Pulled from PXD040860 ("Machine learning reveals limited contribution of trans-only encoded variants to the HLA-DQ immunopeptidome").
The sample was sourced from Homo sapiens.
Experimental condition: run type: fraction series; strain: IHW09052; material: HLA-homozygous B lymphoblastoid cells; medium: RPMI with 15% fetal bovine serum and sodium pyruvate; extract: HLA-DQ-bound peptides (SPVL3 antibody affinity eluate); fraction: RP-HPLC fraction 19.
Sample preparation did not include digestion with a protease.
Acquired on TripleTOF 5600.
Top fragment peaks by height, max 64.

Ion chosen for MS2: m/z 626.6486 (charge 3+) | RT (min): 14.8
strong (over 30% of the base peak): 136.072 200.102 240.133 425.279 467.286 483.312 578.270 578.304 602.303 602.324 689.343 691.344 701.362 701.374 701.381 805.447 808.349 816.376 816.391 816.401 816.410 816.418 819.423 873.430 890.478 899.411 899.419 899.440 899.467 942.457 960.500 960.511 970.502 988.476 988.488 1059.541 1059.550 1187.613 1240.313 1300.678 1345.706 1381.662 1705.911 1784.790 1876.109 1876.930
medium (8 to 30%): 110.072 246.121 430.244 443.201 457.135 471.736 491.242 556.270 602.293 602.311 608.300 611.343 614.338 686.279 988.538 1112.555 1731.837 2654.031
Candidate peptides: {"RSWTAVDTAAQISEQKS": "90%"}
Mods: none
Elemental formula: C79H128N24O29
Precursor error: -2.1 ppm
Explained intensity: 23%
Bond coverage: 7 of 16
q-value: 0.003
From protein: HLA class I histocompatibility antigen, alpha chain E (HLA-E, P13747)
Organism: Homo sapiens
Order taken from the database: R1-A5, T8-A9, Q11-I12, E14-S17
Interpreted peaks:
ion	m/z
y(4)	491.242
y(5)	578.270
b(5)	602.303
b(6)	701.374
b(7)	816.401
y(7)	819.423
y(8)-NH3	873.430
b(8)-H2O	899.440
b(9)	988.488
b(10)	1059.541
b(12)	1300.678